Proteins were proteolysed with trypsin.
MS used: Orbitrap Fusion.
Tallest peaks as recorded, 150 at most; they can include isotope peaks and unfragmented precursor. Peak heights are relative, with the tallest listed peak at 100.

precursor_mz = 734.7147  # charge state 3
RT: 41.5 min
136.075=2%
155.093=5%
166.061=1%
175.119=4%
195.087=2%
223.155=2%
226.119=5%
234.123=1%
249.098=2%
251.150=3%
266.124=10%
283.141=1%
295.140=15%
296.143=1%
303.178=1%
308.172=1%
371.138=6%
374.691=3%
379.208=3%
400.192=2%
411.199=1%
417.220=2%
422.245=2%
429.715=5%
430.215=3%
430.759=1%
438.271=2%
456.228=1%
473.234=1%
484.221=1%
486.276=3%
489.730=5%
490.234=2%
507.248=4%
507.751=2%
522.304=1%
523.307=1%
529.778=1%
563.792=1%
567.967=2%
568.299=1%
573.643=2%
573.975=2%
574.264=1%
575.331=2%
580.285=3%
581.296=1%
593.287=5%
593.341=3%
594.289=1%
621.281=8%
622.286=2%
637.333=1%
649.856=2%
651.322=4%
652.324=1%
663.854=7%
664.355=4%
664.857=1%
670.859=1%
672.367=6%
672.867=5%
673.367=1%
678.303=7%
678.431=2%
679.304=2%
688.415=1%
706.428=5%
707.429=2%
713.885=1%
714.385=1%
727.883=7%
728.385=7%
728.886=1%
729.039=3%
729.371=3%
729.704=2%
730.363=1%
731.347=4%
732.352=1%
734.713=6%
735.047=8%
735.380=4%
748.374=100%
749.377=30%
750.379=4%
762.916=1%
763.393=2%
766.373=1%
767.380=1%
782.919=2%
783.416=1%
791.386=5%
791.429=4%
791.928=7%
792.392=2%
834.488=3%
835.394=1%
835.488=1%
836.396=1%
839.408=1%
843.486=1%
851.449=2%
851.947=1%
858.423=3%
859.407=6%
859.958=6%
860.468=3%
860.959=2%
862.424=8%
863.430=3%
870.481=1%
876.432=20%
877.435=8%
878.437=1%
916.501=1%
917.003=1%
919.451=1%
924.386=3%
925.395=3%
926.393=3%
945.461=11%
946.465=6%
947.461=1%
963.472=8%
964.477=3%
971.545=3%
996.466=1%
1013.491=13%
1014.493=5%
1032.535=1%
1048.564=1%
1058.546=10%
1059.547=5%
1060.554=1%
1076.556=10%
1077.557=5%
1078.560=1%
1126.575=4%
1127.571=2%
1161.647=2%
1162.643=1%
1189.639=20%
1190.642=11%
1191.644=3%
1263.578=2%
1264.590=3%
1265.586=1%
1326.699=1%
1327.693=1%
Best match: [Gln->pyro-Glu]-QGAMLHGLATLLHQPAYNQR
Estimated confidence: confident
Also possible: none in contention
Monoisotopic mass: 2201.1164 Da
Bond coverage: 16 of 19
Measured neutral mass: 2201.122 Da
Residues whose order the peaks leave open: Q1-M4
Ions assigned: 136.075 immonium Y, 175.119 y1, 195.087 int(HG), 223.155 int(LH-CO), 226.119 int(QP), 251.150 int(LH), 266.124 int(HQ), 303.178 y2, 308.172 int(LHG), 371.138 b4, 374.691 y6(2+), 379.208 int(LHQ), 400.192 y3-NH3, 417.220 y3, 456.228 a5, 473.234 b10-H2O(2+), 484.221 b5, 507.248 y8(2+), 507.751 y8(2+) M+1, 529.778 b11-H2O(2+), 563.792 y9(2+), 574.264 int(PAYNQ), 580.285 y4, 593.287 a6, 594.289 a6 M+1, 621.281 b6, 622.286 b6 M+1, 651.322 y5, 652.324 y5 M+1, 663.854 b13(2+), 664.355 b13(2+) M+1, 664.857 b13(2+) M+2, 670.859 y11(2+), 678.303 b7, 679.304 b7 M+1, 727.883 b14(2+), 728.385 b14(2+) M+1, 728.886 b14(2+) M+2, 729.039 precursor-NH3(3+), 729.371 precursor-NH3(3+) M+1, 729.704 precursor-NH3(3+) M+2, 731.347 y6-NH3, 732.352 y6-NH3 M+1, 734.713 precursor(3+), 735.047 precursor(3+) M+1, 735.380 precursor(3+) M+2, 748.374 y6, 749.377 y6 M+1, 750.379 y6 M+2, 762.916 y13(2+), 763.393 a8, 782.919 y14-NH3(2+), 783.416 y14-NH3(2+) M+1, 791.386 b8, 791.429 y14(2+), 792.392 b8 M+1, 851.449 y15-NH3(2+), 851.947 y15-NH3(2+) M+1, 859.407 y7-NH3, 859.958 y15(2+), 862.424 b9, 863.430 b9 M+1, 876.432 y7, 877.435 y7 M+1, 878.437 y7 M+2, 916.501 y16(2+), 917.003 y16(2+) M+1, 945.461 b10-H2O, 946.465 b10-H2O M+1, 947.461 b10-H2O M+2, 963.472 b10, 964.477 b10 M+1, 996.466 y8-NH3, 1013.491 y8, 1014.493 y8 M+1, 1048.564 a11, 1058.546 b11-H2O, 1059.547 b11-H2O M+1, 1060.554 b11-H2O M+2, 1076.556 b11, 1077.557 b11 M+1, 1078.560 b11 M+2, 1126.575 y9, 1127.571 y9 M+1, 1161.647 a12, 1162.643 a12 M+1, 1189.639 b12, 1190.642 b12 M+1, 1191.644 b12 M+2, 1326.699 b13, 1327.693 b13 M+1